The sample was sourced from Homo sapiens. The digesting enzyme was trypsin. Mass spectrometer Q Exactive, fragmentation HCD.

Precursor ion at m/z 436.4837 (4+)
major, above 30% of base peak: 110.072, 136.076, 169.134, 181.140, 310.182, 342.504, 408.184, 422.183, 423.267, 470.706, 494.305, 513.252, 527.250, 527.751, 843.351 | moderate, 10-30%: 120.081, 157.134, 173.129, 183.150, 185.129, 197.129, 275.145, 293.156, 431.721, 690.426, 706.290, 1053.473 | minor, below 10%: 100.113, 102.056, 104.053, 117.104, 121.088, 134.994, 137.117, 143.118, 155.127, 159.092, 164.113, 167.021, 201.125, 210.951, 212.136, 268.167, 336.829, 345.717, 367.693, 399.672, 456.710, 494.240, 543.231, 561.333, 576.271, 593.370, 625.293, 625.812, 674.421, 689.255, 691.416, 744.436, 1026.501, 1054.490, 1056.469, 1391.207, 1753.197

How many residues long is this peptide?
Peptide length = 15 residues.

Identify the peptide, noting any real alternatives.
1. YGAHNYHPLPVALER(+6) (0.99)

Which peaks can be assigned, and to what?
y(1): 181.140
y(2): 310.182
y(3): 423.267
y(3)++: 212.136
y(4): 494.305
y(5): 593.370
y(6): 690.426
y(6)++: 345.717
b(5): 543.231
b(6): 706.290
b(7): 843.351
b(7)++: 422.183
b(8)++: 470.706
b(9)++: 527.250
y(1)-NH3: 164.113
y(2)-NH3: 293.156
internal-AL-CO: 157.134
internal-PV-CO: 169.134
internal-AL: 185.129
internal-PV: 197.129
internal-PVA: 268.167
immonium E: 102.056
immonium H: 110.072
immonium Y: 136.076
b(9)++ iso1: 527.751

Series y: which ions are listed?
y1, y2, y3, y4, y5 and y6.